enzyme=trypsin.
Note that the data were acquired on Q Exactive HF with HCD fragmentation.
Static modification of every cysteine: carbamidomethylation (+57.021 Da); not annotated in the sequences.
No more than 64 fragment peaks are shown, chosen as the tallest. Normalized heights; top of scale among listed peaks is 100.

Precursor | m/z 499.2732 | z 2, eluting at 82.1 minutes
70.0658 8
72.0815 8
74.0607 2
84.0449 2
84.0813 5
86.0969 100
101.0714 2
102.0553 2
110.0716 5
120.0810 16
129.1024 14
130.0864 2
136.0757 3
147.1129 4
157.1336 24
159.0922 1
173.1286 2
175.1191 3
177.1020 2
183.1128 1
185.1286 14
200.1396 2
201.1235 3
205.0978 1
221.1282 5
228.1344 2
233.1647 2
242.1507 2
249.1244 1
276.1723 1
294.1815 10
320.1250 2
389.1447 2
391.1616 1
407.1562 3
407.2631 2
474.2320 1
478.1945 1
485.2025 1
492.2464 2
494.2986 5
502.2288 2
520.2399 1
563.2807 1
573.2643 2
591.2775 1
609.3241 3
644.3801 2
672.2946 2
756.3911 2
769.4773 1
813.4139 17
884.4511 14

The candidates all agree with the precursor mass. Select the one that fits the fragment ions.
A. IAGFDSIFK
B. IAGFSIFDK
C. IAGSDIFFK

Option: A; peptide: IAGFDSIFK.

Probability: 99%
Peaks accounted for: 147.1129 [y1], 294.1815 [y2], 407.2631 [y3], 494.2986 [y4], 609.3241 [y5], 756.3911 [y6], 813.4139 [y7], 884.4511 [y8], 185.1286 [b2], 242.1507 [b3], 591.2775 [b6], 129.1024 [y1-H2O], 130.0864 [y1-NH3], 276.1723 [y2-H2O], 573.2643 [b6-H2O], 157.1336 [a2], 563.2807 [a6], 173.1286 [internal SI-CO], 177.1020 [internal GF-CO], 183.1128 [internal SI-H2O], 201.1235 [internal SI], 205.0978 [internal GF], 320.1250 [internal GFD], 391.1616 [internal AGFD], 407.1562 [internal GFDS], 84.0813 [immonium K-NH3], 86.0969 [immonium L/I], 120.0810 [immonium F]